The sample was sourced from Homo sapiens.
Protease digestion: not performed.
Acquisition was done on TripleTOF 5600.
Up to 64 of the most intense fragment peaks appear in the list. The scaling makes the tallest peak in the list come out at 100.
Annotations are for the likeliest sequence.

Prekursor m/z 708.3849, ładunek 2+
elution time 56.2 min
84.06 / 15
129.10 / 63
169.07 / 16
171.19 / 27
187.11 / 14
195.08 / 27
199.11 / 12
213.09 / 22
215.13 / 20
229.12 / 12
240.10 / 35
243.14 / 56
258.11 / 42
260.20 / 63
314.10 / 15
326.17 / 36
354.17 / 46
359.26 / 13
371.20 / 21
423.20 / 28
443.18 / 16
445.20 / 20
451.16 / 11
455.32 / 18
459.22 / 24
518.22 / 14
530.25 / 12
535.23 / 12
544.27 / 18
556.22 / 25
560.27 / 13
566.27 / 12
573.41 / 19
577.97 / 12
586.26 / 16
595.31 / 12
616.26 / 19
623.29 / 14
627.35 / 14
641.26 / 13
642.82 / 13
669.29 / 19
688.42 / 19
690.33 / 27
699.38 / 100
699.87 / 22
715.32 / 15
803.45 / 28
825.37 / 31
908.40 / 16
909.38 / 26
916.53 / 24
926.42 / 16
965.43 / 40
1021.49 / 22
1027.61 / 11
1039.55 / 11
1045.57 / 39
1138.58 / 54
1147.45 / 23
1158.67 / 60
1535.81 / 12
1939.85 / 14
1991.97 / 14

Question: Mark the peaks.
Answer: 260.20 y2; 359.26 y3; 688.42 y6; 803.45 y7; 916.53 y8; 1045.57 y9; 1158.67 y10; 258.11 b2; 371.20 b3; 455.32 y4-NH3; 240.10 b2-H2O; 354.17 b3-NH3; 595.31 b5-H2O; 825.37 b7-H2O; 926.42 b8-H2O; 1138.58 b10-H2O; 699.38 p-H2O^2; 699.87 p-NH3^2; 229.12 LD internal

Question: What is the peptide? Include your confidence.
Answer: QEIELDDTLVKI
How sure: near certain

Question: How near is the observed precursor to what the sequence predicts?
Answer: The theoretical m/z is 708.3850, which gives an error of -0.2 ppm.

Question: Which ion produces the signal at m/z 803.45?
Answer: m/z 803.45 is assigned as y7, that is, the last 7 residues (DDTLVKI), charge 1+.

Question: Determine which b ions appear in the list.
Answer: b2 and b3.

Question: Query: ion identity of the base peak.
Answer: Ion p-H2O^2 is the peak at m/z 699.38: the whole peptide after loss of water.